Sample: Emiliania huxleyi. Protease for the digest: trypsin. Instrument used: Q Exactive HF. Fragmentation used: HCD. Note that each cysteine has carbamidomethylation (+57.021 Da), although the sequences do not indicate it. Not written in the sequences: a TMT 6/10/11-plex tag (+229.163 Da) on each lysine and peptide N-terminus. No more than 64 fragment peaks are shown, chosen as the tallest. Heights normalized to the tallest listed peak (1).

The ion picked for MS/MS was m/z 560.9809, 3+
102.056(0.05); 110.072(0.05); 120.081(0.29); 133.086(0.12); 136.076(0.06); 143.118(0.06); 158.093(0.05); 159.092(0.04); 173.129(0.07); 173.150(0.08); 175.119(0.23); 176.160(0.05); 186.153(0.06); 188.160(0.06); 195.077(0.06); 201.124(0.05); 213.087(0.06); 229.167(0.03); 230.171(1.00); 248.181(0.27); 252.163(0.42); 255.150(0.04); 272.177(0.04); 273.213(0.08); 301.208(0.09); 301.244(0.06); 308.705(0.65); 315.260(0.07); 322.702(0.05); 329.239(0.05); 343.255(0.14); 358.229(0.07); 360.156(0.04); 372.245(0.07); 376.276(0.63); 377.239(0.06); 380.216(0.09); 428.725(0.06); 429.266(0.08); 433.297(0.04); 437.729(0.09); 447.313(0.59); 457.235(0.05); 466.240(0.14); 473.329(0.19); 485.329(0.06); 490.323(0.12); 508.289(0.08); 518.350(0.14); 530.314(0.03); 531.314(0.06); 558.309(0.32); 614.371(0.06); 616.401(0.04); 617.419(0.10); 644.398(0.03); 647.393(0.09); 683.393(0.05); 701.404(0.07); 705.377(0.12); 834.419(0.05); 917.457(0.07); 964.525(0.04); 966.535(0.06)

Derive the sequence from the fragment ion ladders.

The uncharged mass of the precursor at m/z 560.9809 (3+) is 1679.921 Da.

Reading the y ions from the C-terminus, with water plus a proton (19.018) as the start:
y1 376.276: +357.258 = K(+229.16)
y2 447.313: +71.037 = A
y3 518.350: +71.037 = A
y4 647.393: +129.043 = E
The last y ion falls 1033.54 short of MH+, which corresponds to a stretch of undetermined residues

b ions read from the N-terminal end; the starting point is a proton (1.007):
b(n) 358.229: +357.222 = a gap that fits Q, or A + G, after taking off the terminal +229.16 (order open)
b(n) 429.266: +71.037 = A
b(n) 558.309: +129.043 = E
b(n) 705.377: +147.068 = F
b(n) 834.419: +129.042 = E

Between the cleavages of b 834.419 and y 647.393, by the precursor mass: 200.12 = a gap that fits L/I + S, or T + V (order open)

From these steps alone: [357.222]AEFE[200.12]EAAK.

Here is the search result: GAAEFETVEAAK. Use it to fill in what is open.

357.222 = [TMT6plex]-GA (calculated 357.222)
200.12 = TV (calculated 200.116)
Peptide mass: 1679.914 Da (calculated).

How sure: almost certain, 99%
Annotated peaks: 102.056 [immonium E], 120.081 [immonium F], 230.171 [intact tag], 358.229 [b2], 376.276 [y1], 429.266 [b3], 447.313 [y2], 518.350 [y3], 530.314 [a4], 558.309 [b4], 647.393 [y4], 705.377 [b5], 834.419 [b6], 917.457 [b7-H2O]